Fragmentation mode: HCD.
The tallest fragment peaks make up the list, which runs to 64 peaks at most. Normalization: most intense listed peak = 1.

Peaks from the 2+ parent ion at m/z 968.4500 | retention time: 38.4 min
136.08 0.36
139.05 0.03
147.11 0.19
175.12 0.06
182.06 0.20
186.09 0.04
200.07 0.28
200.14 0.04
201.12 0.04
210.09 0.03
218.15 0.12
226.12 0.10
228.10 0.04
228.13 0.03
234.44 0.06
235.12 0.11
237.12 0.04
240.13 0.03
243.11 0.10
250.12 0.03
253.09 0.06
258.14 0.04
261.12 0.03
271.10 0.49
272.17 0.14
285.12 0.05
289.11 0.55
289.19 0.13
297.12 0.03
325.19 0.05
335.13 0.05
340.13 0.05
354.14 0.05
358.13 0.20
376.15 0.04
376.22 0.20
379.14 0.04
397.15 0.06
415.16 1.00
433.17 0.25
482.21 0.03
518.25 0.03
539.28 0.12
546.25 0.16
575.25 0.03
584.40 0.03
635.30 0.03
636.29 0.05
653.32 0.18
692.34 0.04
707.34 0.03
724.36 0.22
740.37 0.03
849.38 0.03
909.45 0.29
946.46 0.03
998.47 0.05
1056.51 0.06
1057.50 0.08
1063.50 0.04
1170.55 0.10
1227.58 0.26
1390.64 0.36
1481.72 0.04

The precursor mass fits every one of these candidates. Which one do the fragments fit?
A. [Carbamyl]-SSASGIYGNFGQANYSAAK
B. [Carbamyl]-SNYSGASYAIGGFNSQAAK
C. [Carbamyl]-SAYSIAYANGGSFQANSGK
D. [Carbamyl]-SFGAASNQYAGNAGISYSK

Option: A; peptide: [Carbamyl]-SSASGIYGNFGQANYSAAK.

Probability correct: 99%
Matched peaks: {"b5-H2O+": 415.16, "b3+": 289.11, "b3-H2O+": 271.10, "Y immonium": 136.08, "y13+": 1390.64, "y9+": 909.45, "b2-H2O+": 200.07, "y12+": 1227.58, "b5+": 433.17, "y7+": 724.36, "y4+": 376.22, "b4-H2O+": 358.13, "y1+": 147.11, "y6+": 653.32, "b6+": 546.25, "y3+": 289.19, "y5+": 539.28, "y2+": 218.15, "y11+": 1170.55, "y10+": 1056.51, "y6-NH3+": 636.29, "internal YGN": 335.13, "y2-NH3+": 201.12, "internal SGI": 258.14, "b4+": 376.15, "internal GQ": 186.09, "y2-H2O+": 200.14, "y7-NH3+": 707.34, "internal SGI-H2O": 240.13, "internal YGNF": 482.21, "a3+": 261.12}